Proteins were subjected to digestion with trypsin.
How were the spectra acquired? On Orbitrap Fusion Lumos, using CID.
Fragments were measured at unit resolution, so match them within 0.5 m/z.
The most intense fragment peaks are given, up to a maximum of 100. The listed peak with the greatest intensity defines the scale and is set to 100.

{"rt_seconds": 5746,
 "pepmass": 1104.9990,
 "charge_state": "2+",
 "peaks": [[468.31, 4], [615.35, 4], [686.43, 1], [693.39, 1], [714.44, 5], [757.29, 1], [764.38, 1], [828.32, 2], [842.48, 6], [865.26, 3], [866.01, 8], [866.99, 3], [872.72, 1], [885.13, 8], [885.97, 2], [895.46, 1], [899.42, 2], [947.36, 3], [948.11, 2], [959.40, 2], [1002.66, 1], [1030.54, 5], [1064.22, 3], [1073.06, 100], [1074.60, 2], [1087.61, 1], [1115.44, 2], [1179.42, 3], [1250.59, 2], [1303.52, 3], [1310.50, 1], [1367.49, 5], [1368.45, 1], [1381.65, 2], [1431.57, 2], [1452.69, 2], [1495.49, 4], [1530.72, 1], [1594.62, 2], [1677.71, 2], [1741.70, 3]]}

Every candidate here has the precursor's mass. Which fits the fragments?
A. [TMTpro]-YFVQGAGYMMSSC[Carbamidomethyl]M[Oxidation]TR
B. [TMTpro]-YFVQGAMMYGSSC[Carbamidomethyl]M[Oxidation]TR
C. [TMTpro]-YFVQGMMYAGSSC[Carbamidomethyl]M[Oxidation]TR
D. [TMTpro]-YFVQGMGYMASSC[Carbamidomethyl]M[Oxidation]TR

It's D: [TMTpro]-YFVQGMGYMASSC[Carbamidomethyl]M[Oxidation]TR.

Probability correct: 99%
Peaks accounted for:
b(1)	468.31
b(2)	615.35
a(3)	686.43
b(3)	714.44
y(6)	757.29
y(7)	828.32
b(4)	842.48
b(5)	899.42
b(6)	1030.54
y(10)	1179.42
b(8)	1250.59
y(12)	1367.49
y(12) M+1	1368.45
b(9)	1381.65
b(10)	1452.69
y(13)	1495.49
y(15)	1741.70